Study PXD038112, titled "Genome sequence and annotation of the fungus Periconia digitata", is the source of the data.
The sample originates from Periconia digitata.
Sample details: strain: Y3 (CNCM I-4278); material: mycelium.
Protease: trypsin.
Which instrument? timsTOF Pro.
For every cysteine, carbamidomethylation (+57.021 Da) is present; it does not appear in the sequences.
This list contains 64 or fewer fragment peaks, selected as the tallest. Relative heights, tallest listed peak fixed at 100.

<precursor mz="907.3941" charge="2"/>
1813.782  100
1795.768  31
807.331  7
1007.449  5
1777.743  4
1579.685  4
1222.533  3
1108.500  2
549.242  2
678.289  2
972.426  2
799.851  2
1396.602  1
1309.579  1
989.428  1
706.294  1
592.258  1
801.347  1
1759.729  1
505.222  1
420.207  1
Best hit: QSTTSSNTTVEEEDASK (0.99)
Modified residues: none
Precursor error: -6.9 ppm
Share of listed intensity explained: 75%
From protein: STF2-like protein (PDIGIT_LOCUS11208, A0A9W4ULB0)
What each peak is: 420.207 y4; 505.222 b5; 549.242 y5; 592.258 b6; 678.289 y6; 706.294 b7; 799.851 y15^2; 807.331 y7; 989.428 y9-H2O; 1007.449 b10; 1108.500 y10; 1222.533 y11; 1309.579 y12; 1396.602 y13; 1813.782 parent